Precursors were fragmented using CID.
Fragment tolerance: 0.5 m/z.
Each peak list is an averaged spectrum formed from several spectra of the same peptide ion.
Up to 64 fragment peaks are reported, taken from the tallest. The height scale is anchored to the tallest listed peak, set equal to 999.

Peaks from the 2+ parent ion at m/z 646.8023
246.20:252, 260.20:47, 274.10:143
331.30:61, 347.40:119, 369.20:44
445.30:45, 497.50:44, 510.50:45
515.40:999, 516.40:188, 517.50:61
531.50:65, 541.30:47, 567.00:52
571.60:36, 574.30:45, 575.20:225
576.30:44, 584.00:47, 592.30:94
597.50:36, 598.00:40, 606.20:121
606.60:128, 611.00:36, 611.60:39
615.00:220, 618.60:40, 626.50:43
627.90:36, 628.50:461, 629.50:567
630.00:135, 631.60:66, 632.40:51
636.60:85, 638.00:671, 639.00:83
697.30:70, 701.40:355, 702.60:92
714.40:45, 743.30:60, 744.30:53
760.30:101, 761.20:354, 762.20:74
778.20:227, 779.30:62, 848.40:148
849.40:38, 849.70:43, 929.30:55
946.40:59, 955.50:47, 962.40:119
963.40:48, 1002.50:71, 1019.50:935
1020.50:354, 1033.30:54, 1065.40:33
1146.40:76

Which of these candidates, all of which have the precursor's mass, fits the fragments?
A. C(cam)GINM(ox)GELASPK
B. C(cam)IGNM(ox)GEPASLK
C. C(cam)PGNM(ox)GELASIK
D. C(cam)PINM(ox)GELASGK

Answer B: C(cam)IGNM(ox)GEPASLK.

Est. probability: 99%
What each peak is:
a2 246.20
y2 260.20
b2 274.10
b3 331.30
y3 347.40
b4 445.30
y5 515.40
y5 iso1 516.40
y11²⁺ 567.00
b5-H2O 574.30
b5-NH3 575.20
b5-NH3 iso1 576.30
b5 592.30
y6-H2O 626.50
parent-H2O²⁺ 638.00
y7 701.40
y7 iso1 702.60
b7-H2O 760.30
b7-NH3 761.20
b7-NH3 iso1 762.20
b7 778.20
b7 iso1 779.30
y8 848.40
y8 iso1 849.40
b9-NH3 929.30
b9 946.40
y9 962.40
y9 iso1 963.40
y10-NH3 1002.50
y10 1019.50
y10 iso1 1020.50
b10 1033.30
b11 1146.40